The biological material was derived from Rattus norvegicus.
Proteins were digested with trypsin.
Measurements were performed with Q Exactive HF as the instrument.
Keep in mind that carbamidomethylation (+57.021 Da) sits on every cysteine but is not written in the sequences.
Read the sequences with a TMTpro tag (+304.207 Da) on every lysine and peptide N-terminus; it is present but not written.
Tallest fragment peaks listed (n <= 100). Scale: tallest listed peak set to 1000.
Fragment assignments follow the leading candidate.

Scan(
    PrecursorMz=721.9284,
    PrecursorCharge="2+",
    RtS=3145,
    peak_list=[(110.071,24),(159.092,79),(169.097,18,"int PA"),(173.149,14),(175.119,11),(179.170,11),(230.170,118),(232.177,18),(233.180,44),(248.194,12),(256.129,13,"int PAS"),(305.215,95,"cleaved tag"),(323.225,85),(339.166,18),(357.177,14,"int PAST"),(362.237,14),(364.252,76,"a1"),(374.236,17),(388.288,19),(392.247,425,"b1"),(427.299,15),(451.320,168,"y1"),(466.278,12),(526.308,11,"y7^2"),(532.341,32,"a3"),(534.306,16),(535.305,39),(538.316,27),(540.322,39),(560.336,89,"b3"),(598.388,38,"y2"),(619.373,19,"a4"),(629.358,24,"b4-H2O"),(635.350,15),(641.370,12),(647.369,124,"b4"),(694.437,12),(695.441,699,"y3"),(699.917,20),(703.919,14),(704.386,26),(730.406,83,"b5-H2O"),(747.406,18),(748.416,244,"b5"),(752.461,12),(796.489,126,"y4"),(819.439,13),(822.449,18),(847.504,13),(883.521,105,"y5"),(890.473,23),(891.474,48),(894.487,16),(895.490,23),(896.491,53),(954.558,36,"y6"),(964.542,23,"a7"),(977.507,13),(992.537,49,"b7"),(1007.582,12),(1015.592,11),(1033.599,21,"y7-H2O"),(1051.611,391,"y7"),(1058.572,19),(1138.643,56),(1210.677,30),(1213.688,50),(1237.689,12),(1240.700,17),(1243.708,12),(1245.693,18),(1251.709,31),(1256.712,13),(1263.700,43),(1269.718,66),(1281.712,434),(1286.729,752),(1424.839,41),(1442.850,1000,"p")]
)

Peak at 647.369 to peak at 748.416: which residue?
The gap comes to 101.047. The residue that fits is threonine (T), residue mass 101.048.

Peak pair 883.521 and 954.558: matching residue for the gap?
Between the peaks lies a gap of 71.037, matching alanine (A), for which the residue mass is 71.037.

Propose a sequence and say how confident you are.
SPASTPFK, 99%

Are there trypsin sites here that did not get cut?
The peptide contains none.

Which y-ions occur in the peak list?
y1, y2, y3, y4, y5, y6 and y7.

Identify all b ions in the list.
b1, b3, b4, b5 and b7.